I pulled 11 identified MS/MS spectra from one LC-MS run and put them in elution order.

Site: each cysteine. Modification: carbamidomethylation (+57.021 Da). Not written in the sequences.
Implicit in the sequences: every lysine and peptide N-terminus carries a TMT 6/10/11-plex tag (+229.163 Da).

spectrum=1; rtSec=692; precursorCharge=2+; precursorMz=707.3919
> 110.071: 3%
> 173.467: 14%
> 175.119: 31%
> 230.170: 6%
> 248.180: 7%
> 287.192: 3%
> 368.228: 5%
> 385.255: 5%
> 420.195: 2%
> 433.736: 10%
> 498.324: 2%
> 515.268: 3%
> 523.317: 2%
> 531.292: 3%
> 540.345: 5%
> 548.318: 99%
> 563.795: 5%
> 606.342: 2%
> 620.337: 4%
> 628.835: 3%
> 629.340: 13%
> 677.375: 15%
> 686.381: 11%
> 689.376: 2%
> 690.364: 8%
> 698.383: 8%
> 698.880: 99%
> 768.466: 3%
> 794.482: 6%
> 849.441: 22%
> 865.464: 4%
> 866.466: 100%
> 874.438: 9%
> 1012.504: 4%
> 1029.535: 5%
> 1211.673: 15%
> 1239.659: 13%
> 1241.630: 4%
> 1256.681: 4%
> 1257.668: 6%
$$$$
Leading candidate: GPRPNDYPLR
Confidence: 99%
Calculated monoisotopic mass: 1412.7727 Da
Error: -2.5 ppm
Protein: Alpha-mannosidase (CTHT_0067100, G0SGP6)
Order not shown by the fragments: P2-R3, P4-D6
Assignments:
- 175.119: y1
- 230.170: intact tag
- 287.192: b1
- 368.228: y3-NH3
- 385.255: y3
- 433.736: b6++
- 515.268: b7++
- 523.317: b3-NH3
- 531.292: y4-NH3
- 540.345: b3
- 548.318: y4
- 563.795: b8++
- 620.337: b9++
- 698.383: p-H2O++
- 698.880: p-NH3++
- 849.441: b6-NH3
- 866.466: b6
- 874.438: y7
- 1012.504: b7-NH3
- 1029.535: b7
- 1211.673: a9
- 1239.659: b9

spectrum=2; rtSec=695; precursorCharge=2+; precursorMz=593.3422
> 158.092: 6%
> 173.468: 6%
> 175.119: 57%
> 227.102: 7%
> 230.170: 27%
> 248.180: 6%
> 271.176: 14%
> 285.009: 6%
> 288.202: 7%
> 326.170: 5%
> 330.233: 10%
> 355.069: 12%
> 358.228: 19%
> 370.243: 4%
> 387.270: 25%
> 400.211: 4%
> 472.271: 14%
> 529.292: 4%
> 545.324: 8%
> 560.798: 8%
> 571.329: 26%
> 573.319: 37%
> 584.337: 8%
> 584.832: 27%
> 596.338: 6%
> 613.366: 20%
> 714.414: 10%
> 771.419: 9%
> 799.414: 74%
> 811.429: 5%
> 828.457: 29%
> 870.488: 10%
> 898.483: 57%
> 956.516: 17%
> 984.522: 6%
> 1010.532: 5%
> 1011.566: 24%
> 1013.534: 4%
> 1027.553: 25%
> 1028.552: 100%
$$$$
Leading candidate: QNTPEVIR
Confidence: 99%
Calculated monoisotopic mass: 1184.6716 Da
Error: -1.5 ppm
Protein: Uncharacterized protein (CTHT_0007790, G0RYT1)
Order not shown by the fragments: P4-E5
Assignments:
- 158.092: y1-NH3
- 175.119: y1
- 227.102: int. PE
- 230.170: intact tag
- 271.176: y2-NH3
- 288.202: y2
- 326.170: int. PEV
- 330.233: a1
- 358.228: b1
- 370.243: y3-NH3
- 387.270: y3
- 472.271: b2
- 545.324: a3
- 573.319: b3
- 584.337: p-H2O++
- 584.832: p-NH3++
- 596.338: y5-NH3
- 613.366: y5
- 714.414: y6
- 771.419: a5
- 799.414: b5
- 811.429: y7-NH3
- 828.457: y7
- 870.488: a6
- 898.483: b6
- 1011.566: b7

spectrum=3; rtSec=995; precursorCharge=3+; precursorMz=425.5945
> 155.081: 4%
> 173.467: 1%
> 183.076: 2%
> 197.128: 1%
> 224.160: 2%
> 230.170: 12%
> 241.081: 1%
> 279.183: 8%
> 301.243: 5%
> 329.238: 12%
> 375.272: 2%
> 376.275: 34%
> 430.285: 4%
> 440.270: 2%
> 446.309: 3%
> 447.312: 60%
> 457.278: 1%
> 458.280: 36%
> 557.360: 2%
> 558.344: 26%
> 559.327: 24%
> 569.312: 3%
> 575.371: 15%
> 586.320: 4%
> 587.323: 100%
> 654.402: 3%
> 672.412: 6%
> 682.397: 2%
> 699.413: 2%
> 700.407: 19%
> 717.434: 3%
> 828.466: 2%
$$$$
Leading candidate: VEELQAK
Confidence: 95%
Calculated monoisotopic mass: 1273.7647 Da
Error: -2.4 ppm
Protein: Putative tropomyosin protein (CTHT_0027890, G0S7E8)
Order not shown by the fragments: none
Assignments:
- 224.160: y2++
- 230.170: intact tag
- 301.243: a1
- 329.238: b1
- 376.275: y1
- 430.285: a2
- 440.270: b2-H2O
- 447.312: y2
- 458.280: b2
- 557.360: y3-H2O
- 558.344: y3-NH3
- 559.327: a3
- 569.312: b3-H2O
- 575.371: y3
- 587.323: b3
- 672.412: a4
- 682.397: b4-H2O
- 700.407: b4
- 828.466: b5

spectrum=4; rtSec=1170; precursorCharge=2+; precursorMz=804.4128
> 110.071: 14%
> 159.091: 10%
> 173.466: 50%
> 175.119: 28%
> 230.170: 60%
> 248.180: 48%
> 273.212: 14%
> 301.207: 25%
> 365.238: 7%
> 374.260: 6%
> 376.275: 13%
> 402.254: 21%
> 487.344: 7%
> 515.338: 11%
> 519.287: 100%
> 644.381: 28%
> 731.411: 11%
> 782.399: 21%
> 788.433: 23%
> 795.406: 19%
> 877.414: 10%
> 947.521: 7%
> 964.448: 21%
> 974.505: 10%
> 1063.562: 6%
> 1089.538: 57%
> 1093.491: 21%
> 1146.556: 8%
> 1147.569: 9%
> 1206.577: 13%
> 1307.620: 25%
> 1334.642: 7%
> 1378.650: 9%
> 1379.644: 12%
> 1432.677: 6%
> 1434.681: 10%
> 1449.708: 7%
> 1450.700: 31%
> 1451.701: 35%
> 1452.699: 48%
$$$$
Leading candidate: ATIESGWDGTSVR
Confidence: 99%
Calculated monoisotopic mass: 1606.8154 Da
Error: -2.7 ppm
Protein: Uncharacterized protein (CTHT_0024470, G0S5E0)
Order not shown by the fragments: T10-S11
Assignments:
- 159.091: immonium W
- 175.119: y1
- 230.170: intact tag
- 273.212: a1
- 301.207: b1
- 374.260: a2
- 402.254: b2
- 487.344: a3
- 515.338: b3
- 519.287: y5
- 644.381: b4
- 731.411: b5
- 788.433: b6
- 795.406: p-H2O++
- 877.414: y8
- 964.448: y9
- 974.505: b7
- 1089.538: b8
- 1093.491: y10
- 1146.556: b9
- 1147.569: b9 M+1
- 1206.577: y11
- 1307.620: y12
- 1334.642: b11

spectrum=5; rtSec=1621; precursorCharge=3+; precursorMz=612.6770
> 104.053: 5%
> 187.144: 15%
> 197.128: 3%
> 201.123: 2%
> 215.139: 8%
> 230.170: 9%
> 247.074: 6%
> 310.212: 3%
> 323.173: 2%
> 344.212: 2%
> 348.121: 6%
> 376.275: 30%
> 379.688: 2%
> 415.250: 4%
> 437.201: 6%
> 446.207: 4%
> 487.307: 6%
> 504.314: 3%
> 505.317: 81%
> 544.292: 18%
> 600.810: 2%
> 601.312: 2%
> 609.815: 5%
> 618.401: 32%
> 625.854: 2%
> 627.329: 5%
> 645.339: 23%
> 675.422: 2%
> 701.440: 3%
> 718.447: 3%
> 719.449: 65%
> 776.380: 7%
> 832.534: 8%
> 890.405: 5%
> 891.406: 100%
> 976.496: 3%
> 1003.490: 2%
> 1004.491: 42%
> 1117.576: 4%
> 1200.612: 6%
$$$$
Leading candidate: NAETMDLITIEK
Confidence: 99%
Calculated monoisotopic mass: 1835.0116 Da
Error: -1.3 ppm
Protein: dihydrolipoyllysine-residue succinyltransferase (CTHT_0048180, G0SAX9)
Order not shown by the fragments: none
Assignments:
- 104.053: immonium M
- 187.144: int. IT-CO
- 197.128: int. IT-H2O
- 215.139: int. IT
- 230.170: intact tag
- 247.074: int. MD
- 344.212: b1
- 348.121: int. TMD
- 376.275: y1
- 415.250: b2
- 487.307: y2-H2O
- 505.317: y2
- 544.292: b3
- 618.401: y3
- 627.329: b4-H2O
- 645.339: b4
- 701.440: y4-H2O
- 719.449: y4
- 776.380: b5
- 832.534: y5
- 891.406: b6
- 976.496: a7
- 1004.491: b7
- 1117.576: b8
- 1200.612: b9-H2O

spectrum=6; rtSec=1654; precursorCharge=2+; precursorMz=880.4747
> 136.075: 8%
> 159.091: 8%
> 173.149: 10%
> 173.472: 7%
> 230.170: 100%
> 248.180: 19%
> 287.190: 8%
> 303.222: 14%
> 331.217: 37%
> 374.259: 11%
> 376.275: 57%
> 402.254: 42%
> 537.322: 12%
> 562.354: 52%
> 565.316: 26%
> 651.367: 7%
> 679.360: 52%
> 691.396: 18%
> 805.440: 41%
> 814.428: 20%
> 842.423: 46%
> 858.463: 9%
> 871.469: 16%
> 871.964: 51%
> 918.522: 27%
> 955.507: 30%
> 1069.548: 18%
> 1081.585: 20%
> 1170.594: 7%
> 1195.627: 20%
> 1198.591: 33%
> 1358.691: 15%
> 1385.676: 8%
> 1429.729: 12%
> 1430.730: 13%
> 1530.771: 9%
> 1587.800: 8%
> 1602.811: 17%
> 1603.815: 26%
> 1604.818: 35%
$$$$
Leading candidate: TAYNYLNEWK
Confidence: 99%
Calculated monoisotopic mass: 1758.9347 Da
Error: +0.1 ppm
Protein: Glycogen [starch] synthase (CTHT_0028430, G0S7Q3)
Order not shown by the fragments: none
Assignments:
- 136.075: immonium Y
- 159.091: immonium W
- 230.170: intact tag
- 303.222: a1
- 331.217: b1
- 374.259: a2
- 376.275: y1
- 402.254: b2
- 537.322: a3
- 562.354: y2
- 565.316: b3
- 651.367: a4
- 679.360: b4
- 691.396: y3
- 805.440: y4
- 814.428: a5
- 842.423: b5
- 871.469: p-H2O++
- 871.964: p-NH3++
- 918.522: y5
- 955.507: b6
- 1069.548: b7
- 1081.585: y6
- 1170.594: a8
- 1195.627: y7
- 1198.591: b8
- 1358.691: y8
- 1429.729: y9
- 1430.730: y9 M+1

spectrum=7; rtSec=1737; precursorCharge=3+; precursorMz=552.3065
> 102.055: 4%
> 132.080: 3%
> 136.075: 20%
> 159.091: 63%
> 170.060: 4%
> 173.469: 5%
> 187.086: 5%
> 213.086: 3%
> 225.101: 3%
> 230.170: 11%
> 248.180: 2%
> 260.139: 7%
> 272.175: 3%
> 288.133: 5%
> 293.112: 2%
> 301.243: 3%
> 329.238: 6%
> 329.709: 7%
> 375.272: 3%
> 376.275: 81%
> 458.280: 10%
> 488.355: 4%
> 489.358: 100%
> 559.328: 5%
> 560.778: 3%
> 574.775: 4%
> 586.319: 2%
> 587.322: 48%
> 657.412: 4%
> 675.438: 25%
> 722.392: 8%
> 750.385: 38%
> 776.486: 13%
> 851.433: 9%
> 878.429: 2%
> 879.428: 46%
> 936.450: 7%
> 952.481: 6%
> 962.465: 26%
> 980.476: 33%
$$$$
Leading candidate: VEEYETWLK
Confidence: 99%
Calculated monoisotopic mass: 1653.9020 Da
Error: -2.6 ppm
Protein: Arsenite methyltransferase (CTHT_0041800, G0SAC6)
Order not shown by the fragments: none
Assignments:
- 102.055: immonium E
- 136.075: immonium Y
- 159.091: immonium W
- 230.170: intact tag
- 260.139: int. TW-CO
- 288.133: int. TW
- 293.112: int. EY
- 301.243: a1
- 329.238: b1
- 329.709: y3-NH3++
- 376.275: y1
- 458.280: b2
- 489.358: y2
- 559.328: a3
- 587.322: b3
- 675.438: y3
- 722.392: a4
- 750.385: b4
- 776.486: y4
- 851.433: a5
- 879.428: b5
- 952.481: a6
- 962.465: b6-H2O
- 980.476: b6

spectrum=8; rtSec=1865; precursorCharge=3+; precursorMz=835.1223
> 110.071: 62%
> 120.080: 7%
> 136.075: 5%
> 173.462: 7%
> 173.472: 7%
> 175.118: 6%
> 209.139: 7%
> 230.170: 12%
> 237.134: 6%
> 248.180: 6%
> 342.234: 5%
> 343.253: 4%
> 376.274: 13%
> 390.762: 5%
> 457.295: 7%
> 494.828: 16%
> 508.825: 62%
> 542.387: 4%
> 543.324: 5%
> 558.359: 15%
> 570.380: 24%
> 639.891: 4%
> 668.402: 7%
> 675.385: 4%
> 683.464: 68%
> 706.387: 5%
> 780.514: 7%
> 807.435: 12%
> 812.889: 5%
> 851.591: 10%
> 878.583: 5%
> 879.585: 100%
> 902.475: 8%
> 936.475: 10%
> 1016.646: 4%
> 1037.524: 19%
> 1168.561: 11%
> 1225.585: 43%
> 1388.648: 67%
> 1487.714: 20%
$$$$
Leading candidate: LNLLPVHVYGMTETYGPITR
Confidence: 99%
Calculated monoisotopic mass: 2502.3508 Da
Error: -2.3 ppm
Protein: Uncharacterized protein (CTHT_0070380, G0SHK7)
Order not shown by the fragments: G16-T19
Assignments:
- 110.071: immonium H
- 136.075: immonium Y
- 175.118: y1
- 209.139: int. VH-CO
- 230.170: intact tag
- 237.134: int. VH
- 343.253: b1
- 457.295: b2
- 508.825: b7++
- 542.387: a3
- 543.324: y5
- 558.359: b8++
- 570.380: b3
- 639.891: b9++
- 668.402: b10++
- 683.464: b4
- 706.387: y6
- 780.514: b5
- 807.435: y7
- 812.889: y14++
- 851.591: a6
- 879.585: b6
- 936.475: y8
- 1016.646: b7
- 1037.524: y9
- 1168.561: y10
- 1225.585: y11
- 1388.648: y12
- 1487.714: y13

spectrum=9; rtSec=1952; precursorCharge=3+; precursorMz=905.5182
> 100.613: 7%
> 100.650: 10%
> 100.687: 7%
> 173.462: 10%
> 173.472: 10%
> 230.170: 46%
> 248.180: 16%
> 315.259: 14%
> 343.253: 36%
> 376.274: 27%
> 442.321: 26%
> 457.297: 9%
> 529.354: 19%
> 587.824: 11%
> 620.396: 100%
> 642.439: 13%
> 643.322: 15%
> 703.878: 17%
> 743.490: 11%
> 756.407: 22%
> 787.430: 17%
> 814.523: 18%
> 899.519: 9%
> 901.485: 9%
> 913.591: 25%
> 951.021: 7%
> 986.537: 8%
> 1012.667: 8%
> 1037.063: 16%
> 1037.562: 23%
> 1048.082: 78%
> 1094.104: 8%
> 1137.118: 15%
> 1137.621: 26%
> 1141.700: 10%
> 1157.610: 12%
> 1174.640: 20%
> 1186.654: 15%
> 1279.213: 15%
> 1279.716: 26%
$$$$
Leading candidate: LVSITAVVESQALPGREDPFK
Confidence: 99%
Calculated monoisotopic mass: 2713.5420 Da
Error: -3.4 ppm
Protein: NADPH--cytochrome P450 reductase (cprA, G0S5R5)
Order not shown by the fragments: S10-L13, P14-D18, P19-F20
Assignments:
- 230.170: intact tag
- 315.259: a1
- 343.253: b1
- 376.274: y1
- 442.321: b2
- 529.354: b3
- 587.824: y8++
- 620.396: y3
- 642.439: b4
- 743.490: b5
- 787.430: y12++
- 814.523: b6
- 899.519: p-H2O+++
- 901.485: y14++
- 913.591: b7
- 951.021: y15++
- 986.537: y16++
- 1012.667: b8
- 1037.063: y17++
- 1037.562: y17++ M+1
- 1048.082: b18++
- 1137.118: y19++
- 1137.621: y19++ M+1
- 1141.700: b9
- 1157.610: y8-NH3
- 1174.640: y8
- 1186.654: y20++

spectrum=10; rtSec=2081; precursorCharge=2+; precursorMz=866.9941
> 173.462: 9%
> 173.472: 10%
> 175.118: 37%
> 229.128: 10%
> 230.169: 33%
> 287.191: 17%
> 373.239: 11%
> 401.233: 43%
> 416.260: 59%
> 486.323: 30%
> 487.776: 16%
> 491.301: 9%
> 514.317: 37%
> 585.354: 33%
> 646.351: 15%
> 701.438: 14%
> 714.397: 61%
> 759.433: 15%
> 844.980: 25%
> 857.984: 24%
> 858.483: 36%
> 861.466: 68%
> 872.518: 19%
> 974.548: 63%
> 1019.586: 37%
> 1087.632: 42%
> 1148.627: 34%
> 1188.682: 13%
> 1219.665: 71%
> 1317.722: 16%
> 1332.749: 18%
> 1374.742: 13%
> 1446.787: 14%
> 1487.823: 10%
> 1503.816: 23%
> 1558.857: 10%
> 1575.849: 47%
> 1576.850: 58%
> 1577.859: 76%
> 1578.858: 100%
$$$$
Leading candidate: GNIAEFLLTEGLAR
Confidence: 99%
Calculated monoisotopic mass: 1731.9722 Da
Error: +0.8 ppm
Protein: Probable endonuclease LCL3 (CTHT_0013430, G0S1F7)
Order not shown by the fragments: none
Assignments:
- 175.118: y1
- 229.128: y2-NH3
- 230.169: intact tag
- 287.191: b1
- 373.239: a2
- 401.233: b2
- 416.260: y4
- 486.323: a3
- 514.317: b3
- 585.354: b4
- 646.351: y6
- 714.397: b5
- 759.433: y7
- 857.984: p-H2O++
- 858.483: p-NH3++
- 861.466: b6
- 872.518: y8
- 974.548: b7
- 1019.586: y9
- 1087.632: b8
- 1148.627: y10
- 1188.682: b9
- 1219.665: y11
- 1317.722: b10
- 1332.749: y12
- 1374.742: b11
- 1446.787: y13
- 1487.823: b12
- 1558.857: b13

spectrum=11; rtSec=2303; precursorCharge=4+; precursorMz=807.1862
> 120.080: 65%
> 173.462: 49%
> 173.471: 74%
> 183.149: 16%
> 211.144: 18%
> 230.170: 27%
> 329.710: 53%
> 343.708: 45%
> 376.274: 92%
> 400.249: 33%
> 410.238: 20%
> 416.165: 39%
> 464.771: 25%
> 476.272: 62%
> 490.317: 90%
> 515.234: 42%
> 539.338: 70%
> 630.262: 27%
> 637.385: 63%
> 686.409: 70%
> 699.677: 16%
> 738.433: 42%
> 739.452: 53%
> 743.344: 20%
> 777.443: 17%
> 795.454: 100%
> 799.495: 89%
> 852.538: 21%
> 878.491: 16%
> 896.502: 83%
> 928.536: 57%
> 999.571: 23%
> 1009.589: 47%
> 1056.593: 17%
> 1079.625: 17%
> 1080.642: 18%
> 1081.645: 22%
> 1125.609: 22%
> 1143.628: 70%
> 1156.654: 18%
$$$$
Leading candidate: VM(ox)PLIEAGSPLAQWTETFLTGTFNK
Confidence: 99%
Calculated monoisotopic mass: 3224.7197 Da
Error: -1.2 ppm
Protein: Inosine/uridine-preferring nucleoside hydrolase domain-containing protein (CTHT_0060110, G0SEY2)
Order not shown by the fragments: V1-M2, P3-L4, P10-T17
Assignments:
- 120.080: immonium F
- 183.149: int. PL-CO
- 211.144: int. PL
- 230.170: intact tag
- 376.274: y1
- 410.238: int. PLAQ
- 476.272: b2
- 490.317: y2
- 637.385: y3
- 686.409: b4
- 738.433: y4
- 777.443: y5-H2O
- 795.454: y5
- 799.495: b5
- 878.491: y6-H2O
- 896.502: y6
- 928.536: b6
- 999.571: b7
- 1009.589: y7
- 1056.593: b8
- 1079.625: b9-CH4SO
- 1125.609: b9-H2O
- 1143.628: b9
- 1156.654: y8

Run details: Organism(s): Thermochaetoides thermophila. Proteins were subjected to digestion with trypsin. The measurements used Q Exactive Plus as the mass spectrometer and HCD for fragmentation.